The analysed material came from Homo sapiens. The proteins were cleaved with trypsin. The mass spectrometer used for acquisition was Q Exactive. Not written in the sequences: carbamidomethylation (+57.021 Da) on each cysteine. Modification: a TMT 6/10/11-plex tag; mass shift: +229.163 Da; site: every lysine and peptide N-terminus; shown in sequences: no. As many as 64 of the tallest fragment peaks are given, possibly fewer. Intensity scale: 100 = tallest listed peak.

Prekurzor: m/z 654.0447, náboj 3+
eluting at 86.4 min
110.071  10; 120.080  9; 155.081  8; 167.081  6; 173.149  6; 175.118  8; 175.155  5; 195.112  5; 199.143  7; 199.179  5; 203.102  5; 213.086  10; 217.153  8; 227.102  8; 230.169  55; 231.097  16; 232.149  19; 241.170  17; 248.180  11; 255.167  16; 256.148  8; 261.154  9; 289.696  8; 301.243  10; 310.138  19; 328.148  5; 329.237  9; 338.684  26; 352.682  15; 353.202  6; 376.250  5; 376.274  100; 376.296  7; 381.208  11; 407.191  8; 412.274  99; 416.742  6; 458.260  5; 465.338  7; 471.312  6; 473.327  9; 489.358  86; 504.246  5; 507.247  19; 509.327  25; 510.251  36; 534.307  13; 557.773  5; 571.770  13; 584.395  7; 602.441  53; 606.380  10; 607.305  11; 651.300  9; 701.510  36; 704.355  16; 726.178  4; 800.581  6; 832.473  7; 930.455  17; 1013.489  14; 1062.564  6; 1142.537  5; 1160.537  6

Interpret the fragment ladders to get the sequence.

Charge 3+ and m/z 654.0447 put the neutral mass of the precursor at 1959.112 Da.

y fragments, read from the C-terminus, starting with one water and one proton (19.018):
y1 376.274: +357.256 = K(+229.16)
y2 489.358: +113.084 = L/I
y3 602.441: +113.083 = L/I
y4 701.510: +99.069 = V
y5 800.581: +99.071 = V
Gap between the last y ion and the whole peptide (MH+): 1159.54 = residues not identified by this step

Beginning at a proton (1.007), read the b ions from the N-terminus:
b1 329.237: +328.230 = V with the terminal +229.16
b2 510.251: +181.014 = T(+79.97)
b3 607.305: +97.054 = P
b4 704.355: +97.050 = P
b6 930.455: +226.100 = a gap (could be E + P, in either order)
b8 1160.537: +230.082 = a gap (could be E + T, in either order)

These singly charged ions give only part of the sequence: VT[Phospho]PP[gap 226.100][gap 230.082]VVLLK. I and L are not distinguished.

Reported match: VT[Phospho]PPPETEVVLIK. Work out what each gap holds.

- PE: calculated 226.095, observed 226.100
- TE: calculated 230.090, observed 230.082
The peptide's calculated mass is 1959.110 Da.

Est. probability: 0.99
Labelled peaks: 195.11 = PP internal, 199.14 = VV internal, 203.10 = ET-CO internal, 213.09 = ET-H2O internal, 227.10 = PE internal, 230.17 = tag ion, 231.10 = ET internal, 301.24 = a1, 310.14 = PET-H2O internal, 328.15 = PET internal, 329.24 = b1, 376.27 = y1, 412.27 = b2-H3PO4, 489.36 = y2, 509.33 = b3-H3PO4, 510.25 = b2, 602.44 = y3, 606.38 = b4-H3PO4, 607.31 = b3, 651.30 = PPPETE internal, 701.51 = y4, 704.36 = b4, 800.58 = y5, 832.47 = b6-H3PO4, 930.46 = b6, 1013.49 = b7-H2O, 1062.56 = b8-H3PO4, 1142.54 = b8-H2O, 1160.54 = b8